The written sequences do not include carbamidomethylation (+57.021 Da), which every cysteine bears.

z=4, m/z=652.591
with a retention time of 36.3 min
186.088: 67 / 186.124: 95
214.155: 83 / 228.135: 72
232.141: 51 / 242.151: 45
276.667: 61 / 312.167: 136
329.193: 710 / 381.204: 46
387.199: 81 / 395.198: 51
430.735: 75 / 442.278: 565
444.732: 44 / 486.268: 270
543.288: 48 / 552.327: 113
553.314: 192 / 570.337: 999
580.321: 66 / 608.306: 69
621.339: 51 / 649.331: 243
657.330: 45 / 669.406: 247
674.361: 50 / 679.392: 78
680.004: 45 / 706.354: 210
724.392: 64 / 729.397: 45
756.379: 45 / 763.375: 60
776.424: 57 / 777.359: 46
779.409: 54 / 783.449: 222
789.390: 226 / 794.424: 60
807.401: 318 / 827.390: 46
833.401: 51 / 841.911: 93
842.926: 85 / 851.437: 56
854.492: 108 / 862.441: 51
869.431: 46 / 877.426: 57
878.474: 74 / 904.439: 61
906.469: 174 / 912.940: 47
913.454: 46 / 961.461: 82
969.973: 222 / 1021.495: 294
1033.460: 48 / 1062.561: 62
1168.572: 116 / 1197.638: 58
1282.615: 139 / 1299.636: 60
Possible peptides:
#1 RTEVYGTVDFNKTNGAANVQLPGR - near certain, 99%
Mods: none; Elemental formula: C112H179N35O37; Bonds covered: 19 of 23; Neutral mass: 2606.335 Da; Residues whose order the peaks leave open: R1-E3, N14-G15, G23-R24
Labelled peaks:
AN internal: 186.088
QL-CO internal: 214.155
VQ internal: 228.135
y2: 232.141
QL internal: 242.151
y3-NH3: 312.167
y3: 329.193
b3: 387.199
b7-H2O²⁺: 395.198
y4: 442.278
b8-H2O²⁺: 444.732
b4: 486.268
y5-NH3: 553.314
y5: 570.337
a5: 621.339
b5: 649.331
y6: 669.406
b19³⁺: 680.004
b6: 706.354
b13²⁺: 756.379
a7: 779.409
y7: 783.449
b7-H2O: 789.390
b7: 807.401
b15-NH3²⁺: 833.401
b15²⁺: 841.911
y16-NH3²⁺: 842.926
y16²⁺: 851.437
y8: 854.492
b16²⁺: 877.426
a8: 878.474
b17-NH3²⁺: 904.439
b8: 906.469
b17²⁺: 912.940
b18-NH3²⁺: 961.461
b18²⁺: 969.973
b9: 1021.495
b10: 1168.572
y12: 1197.638
b11: 1282.615

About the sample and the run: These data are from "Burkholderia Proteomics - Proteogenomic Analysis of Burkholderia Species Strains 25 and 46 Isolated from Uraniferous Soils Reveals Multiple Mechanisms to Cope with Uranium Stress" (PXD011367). Species sampled: Burkholderia sp. H5.7(2011). Sample conditions: strain: SRS-46; genome: SAMN08567954; material: cells; treatment: uranyl nitrate; dose: 1000 µM uranium; time: 1 day; medium: 4 M medium with 0.04% yeast extract. Protein cleavage by trypsin. Which instrument? Q Exactive.